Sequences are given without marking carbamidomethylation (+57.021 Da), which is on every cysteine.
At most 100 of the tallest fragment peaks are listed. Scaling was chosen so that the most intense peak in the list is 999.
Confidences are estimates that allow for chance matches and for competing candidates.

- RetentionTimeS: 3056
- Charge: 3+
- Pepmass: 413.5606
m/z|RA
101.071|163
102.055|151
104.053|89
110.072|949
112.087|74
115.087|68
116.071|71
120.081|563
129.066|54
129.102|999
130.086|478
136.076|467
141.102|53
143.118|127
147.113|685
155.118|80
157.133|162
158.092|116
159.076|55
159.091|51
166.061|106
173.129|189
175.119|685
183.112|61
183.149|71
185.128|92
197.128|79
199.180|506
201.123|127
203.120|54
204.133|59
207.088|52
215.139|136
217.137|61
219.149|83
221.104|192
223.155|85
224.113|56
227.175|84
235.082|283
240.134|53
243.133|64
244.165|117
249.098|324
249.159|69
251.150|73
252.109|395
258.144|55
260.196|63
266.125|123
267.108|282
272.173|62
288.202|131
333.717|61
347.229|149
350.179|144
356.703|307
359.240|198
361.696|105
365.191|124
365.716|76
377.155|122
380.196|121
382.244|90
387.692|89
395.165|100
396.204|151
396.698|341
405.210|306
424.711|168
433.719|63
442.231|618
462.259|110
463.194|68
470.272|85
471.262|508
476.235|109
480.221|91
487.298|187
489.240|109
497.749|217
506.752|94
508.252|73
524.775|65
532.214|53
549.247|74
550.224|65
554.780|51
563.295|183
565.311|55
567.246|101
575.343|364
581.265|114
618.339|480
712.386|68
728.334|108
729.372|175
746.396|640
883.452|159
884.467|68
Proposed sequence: IIEHQMQALR
ID confidence: 0.99
Precursor error: -0.1 ppm; Explained intensity: 37%; Backbone bonds with an ion: 9 of 9; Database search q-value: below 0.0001; Observed mass: 1237.660 Da
Labelled peaks: 101.071 is Q immonium, 102.055 is E immonium, 104.053 is M immonium, 110.072 is H immonium, 112.087 is R-NH3 immonium, 158.092 is y1-NH3, 175.119 is y1, 199.180 is a2, 227.175 is b2, 288.202 is y2, 359.240 is y3, 365.191 is y6-NH3²⁺, 377.155 is internal EHQ-H2O, 395.165 is internal EHQ, 433.719 is y7-NH3²⁺, 442.231 is y7²⁺, 470.272 is y4-NH3, 476.235 is b8²⁺, 487.298 is y4, 497.749 is y8-H2O²⁺, 506.752 is y8²⁺, 508.252 is internal IEHQ, 554.780 is y9-NH3²⁺, 563.295 is y9²⁺, 618.339 is y5, 729.372 is y6-NH3, 746.396 is y6, 883.452 is y7

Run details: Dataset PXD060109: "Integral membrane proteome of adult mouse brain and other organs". Material from Mus musculus was analysed. Sample details: genotype: wild type; material: lung; extract: integral membrane fraction (carbonate-extracted); time: adult. Protease used: trypsin.